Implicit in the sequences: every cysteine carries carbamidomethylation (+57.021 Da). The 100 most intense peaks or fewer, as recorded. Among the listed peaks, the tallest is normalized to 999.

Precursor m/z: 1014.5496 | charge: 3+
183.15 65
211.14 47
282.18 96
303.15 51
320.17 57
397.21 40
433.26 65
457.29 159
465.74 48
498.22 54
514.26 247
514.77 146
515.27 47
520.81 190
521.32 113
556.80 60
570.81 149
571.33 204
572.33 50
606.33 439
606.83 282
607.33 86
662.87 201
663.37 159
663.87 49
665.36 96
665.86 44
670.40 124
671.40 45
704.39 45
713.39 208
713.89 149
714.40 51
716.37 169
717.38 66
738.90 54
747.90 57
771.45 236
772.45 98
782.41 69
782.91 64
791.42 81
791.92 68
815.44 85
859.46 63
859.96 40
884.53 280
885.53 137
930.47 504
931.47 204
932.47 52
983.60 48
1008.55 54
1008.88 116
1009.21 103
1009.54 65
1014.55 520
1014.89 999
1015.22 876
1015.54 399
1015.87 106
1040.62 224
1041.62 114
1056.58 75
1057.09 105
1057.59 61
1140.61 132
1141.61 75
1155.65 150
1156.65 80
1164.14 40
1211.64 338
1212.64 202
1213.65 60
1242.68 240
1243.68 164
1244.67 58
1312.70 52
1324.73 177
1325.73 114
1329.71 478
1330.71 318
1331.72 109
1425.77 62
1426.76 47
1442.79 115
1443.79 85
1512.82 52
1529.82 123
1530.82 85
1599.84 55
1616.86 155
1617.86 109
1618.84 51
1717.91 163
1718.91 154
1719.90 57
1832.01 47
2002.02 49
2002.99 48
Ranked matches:
- YRIPADVDPLAITSSLSSDGVLTVNGPRK	99%
PTMs: none | Calculated mass: 3040.6193 Da | Explained intensity: 91% | Protein: Alpha-crystallin B chain (CRYAB, P02510) | Residues: 122-150 | Order not fixed by the main ion series: Y1-R2, P4-D6, V24-N25, G26-K29
Peak labels:
ion	m/z
y4	457.29
y6 +VN	670.40
y7 +T	771.45
y8 +L	884.53
y9 +V	983.60
y10 +G	1040.62
y10++	520.81
y11 +D	1155.65
y12 +S	1242.68
y13 +S	1329.71
y13++	665.36
y14 +L	1442.79
y15 +S	1529.82
y16 +S	1616.86
y17 +T	1717.91
y17++	859.46
y21++	1056.58
b2 +YR	320.17
b3 +I	433.26
b6 +PAD	716.37
b7 +V	815.44
b8 +D	930.47
b8++	465.74
b9++ +P	514.26
b10 +L	1140.61
b10++	570.81
b11 +A	1211.64
b11++	606.33
b12 +I	1324.73
b12++	662.87
b13 +T	1425.77
b13++	713.39
b14 +S	1512.82
b15 +S	1599.84
b19	2002.02
y13-NH3	1312.70
b2-NH3	303.15
b13-H2O++	704.39
b14-H2O++	747.90
b15-H2O++	791.42
prec-H2O+++	1008.55
prec-NH3+++	1008.88
prec+++	1014.55
internal IP-CO	183.15
internal IP	211.14
internal IPA	282.18
internal IPAD	397.21
internal PADVD	498.22
b9++ M+1	514.77
b9++ M+2	515.27
y10++ M+1	521.32
b11++ M+1	606.83
b11++ M+2	607.33
b12++ M+1	663.37
b12++ M+2	663.87
y13++ M+1	665.86
y6 M+1	671.40
b13++ M+1	713.89
b13++ M+2	714.40
b6 M+1	717.38
y7 M+1	772.45
b15-H2O++ M+1	791.92
y17++ M+1	859.96
y8 M+1	885.53
b8 M+1	931.47
b8 M+2	932.47
prec-NH3+++ M+1	1009.21
prec-NH3+++ M+2	1009.54
prec+++ M+1	1014.89
prec+++ M+2	1015.22
y10 M+1	1041.62
y21++ M+1	1057.09
y21++ M+2	1057.59
b10 M+1	1141.61
y11 M+1	1156.65
b11 M+1	1212.64
b11 M+2	1213.65
y12 M+1	1243.68
b12 M+1	1325.73
y13 M+1	1330.71
y13 M+2	1331.72
y14 M+1	1443.79
y15 M+1	1530.82
y16 M+1	1617.86
y17 M+1	1718.91

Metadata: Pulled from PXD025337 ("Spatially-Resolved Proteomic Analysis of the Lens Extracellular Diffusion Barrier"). The biological material was derived from Bos taurus. Conditions of this sample: material: lens cortex (laser capture microdissected). Proteolysis: trypsin. These are HCD spectra acquired on Q Exactive Plus.